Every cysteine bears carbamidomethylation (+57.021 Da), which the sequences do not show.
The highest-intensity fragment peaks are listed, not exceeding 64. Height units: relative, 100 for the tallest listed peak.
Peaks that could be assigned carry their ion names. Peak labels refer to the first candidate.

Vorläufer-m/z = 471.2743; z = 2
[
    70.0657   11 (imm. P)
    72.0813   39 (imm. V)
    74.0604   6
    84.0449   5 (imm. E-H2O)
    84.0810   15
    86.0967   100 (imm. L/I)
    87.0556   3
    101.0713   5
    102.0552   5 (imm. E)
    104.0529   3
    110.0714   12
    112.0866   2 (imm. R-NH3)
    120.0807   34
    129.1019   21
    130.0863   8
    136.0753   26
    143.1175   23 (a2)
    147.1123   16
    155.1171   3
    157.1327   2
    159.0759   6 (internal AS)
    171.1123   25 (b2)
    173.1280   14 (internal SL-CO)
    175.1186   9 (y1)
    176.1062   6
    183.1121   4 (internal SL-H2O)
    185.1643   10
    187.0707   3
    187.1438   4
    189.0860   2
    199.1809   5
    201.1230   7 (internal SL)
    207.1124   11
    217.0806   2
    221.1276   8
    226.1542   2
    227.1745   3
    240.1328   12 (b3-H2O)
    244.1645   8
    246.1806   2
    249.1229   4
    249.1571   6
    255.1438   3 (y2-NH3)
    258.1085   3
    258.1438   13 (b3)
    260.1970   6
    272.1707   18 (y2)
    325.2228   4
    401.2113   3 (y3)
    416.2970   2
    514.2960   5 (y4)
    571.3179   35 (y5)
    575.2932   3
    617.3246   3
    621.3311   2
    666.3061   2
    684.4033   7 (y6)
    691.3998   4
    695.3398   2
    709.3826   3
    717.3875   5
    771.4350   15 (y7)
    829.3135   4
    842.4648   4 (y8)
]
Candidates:
1) VASLGLEPR | 99%
Modified residues: none; Formula: C41H72N12O13; Backbone bonds with an ion: 8 of 8; Taxon: Nasonia vitripennis; Residues the ladder does not order: none

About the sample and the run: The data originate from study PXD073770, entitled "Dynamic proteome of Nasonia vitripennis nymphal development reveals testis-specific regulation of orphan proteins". Material from Nasonia vitripennis was analysed. Protease: trypsin. For these measurements the instrument was Q Exactive HF.